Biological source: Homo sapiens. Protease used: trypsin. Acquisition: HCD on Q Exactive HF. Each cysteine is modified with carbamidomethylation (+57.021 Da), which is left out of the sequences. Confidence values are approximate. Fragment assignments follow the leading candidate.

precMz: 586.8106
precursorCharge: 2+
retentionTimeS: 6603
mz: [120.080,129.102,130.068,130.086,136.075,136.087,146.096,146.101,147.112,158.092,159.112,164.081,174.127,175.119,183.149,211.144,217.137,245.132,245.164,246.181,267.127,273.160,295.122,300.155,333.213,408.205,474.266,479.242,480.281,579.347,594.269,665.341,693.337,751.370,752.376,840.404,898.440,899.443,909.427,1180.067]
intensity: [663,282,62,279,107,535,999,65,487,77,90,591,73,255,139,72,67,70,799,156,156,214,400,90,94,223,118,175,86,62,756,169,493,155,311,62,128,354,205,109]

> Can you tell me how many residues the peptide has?
It has 10 residues.

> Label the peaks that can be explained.
y1 +K (147.112) | y2 +V (246.181) | y3 +S (333.213) | y4 +F (480.281) | y5 +V (579.347) | b1 +[Delta:H(2)C(2)]-H (164.081) | b2 +M (295.122) | b3 +L (408.205) | b4 +A (479.242) | b5 +D (594.269) | b6 +V (693.337) | b7 +F (840.404) | y1-18 (129.102) | y1-17 (130.086) | b8-18 (909.427) | a1 (136.087) | a2 (267.127) | a6 (665.341) | int. ML-28 (217.137) | int. ML (245.132) | int. LAD (300.155) | imm. F (120.080)

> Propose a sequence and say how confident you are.
[Delta:H(2)C(2)]-HMLADVFSVK (strong)

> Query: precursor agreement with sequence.
Taking 586.8103 as the calculated m/z, the error equals +0.6 ppm.

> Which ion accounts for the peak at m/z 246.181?
m/z 246.181 is labelled y2, which refers to the last 2 residues (VK), charge 1+.

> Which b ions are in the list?
b1, b2, b3, b4, b5, b6 and b7.